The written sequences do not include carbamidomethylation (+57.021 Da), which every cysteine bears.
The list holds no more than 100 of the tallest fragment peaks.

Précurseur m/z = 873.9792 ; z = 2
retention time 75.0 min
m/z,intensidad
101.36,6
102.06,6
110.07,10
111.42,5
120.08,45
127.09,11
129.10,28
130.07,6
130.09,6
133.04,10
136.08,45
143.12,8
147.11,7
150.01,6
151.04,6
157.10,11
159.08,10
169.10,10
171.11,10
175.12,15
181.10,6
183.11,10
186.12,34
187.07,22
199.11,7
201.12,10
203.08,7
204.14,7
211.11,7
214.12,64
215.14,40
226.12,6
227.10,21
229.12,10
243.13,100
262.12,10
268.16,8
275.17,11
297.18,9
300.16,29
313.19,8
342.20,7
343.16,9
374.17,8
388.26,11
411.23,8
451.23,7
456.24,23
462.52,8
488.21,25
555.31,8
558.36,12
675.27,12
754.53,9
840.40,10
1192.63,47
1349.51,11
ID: LEVNVPEFNFGILAGK - very strong
Modified residues: none; Chemical formula: C82H127N19O23; Monoisotopic mass: 1745.9352 Da; Precursor error: +4.9 ppm; Intensity explained: 49%; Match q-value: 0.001; Protein match: Uncharacterized protein (HMPREF9195_00028, A0AA87NNV7); Position in protein: 21-36; Order not fixed by the main ion series: L1-E2, P6-F10, G11-I12
Explained peaks: {"102.06": "imm(E)", "120.08": "imm(F)", "129.10": "y_1-18", "130.09": "y_1-17", "147.11": "y_1", "186.12": "y_2-18", "204.14": "y_2", "215.14": "a_2", "243.13": "b_2", "275.17": "y_3", "313.19": "int. VNV", "342.20": "b_3", "343.16": "int. EVN", "374.17": "int. PEF", "388.26": "y_4", "456.24": "b_4", "488.21": "int. PEFN", "555.31": "b_5", "558.36": "y_6", "1192.63": "y_11"}

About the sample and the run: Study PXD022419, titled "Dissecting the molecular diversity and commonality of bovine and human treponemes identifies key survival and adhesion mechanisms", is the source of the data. Recorded for this sample: material: cell pellet. Proteins were digested with trypsin. The mass spectrometer was Q Exactive.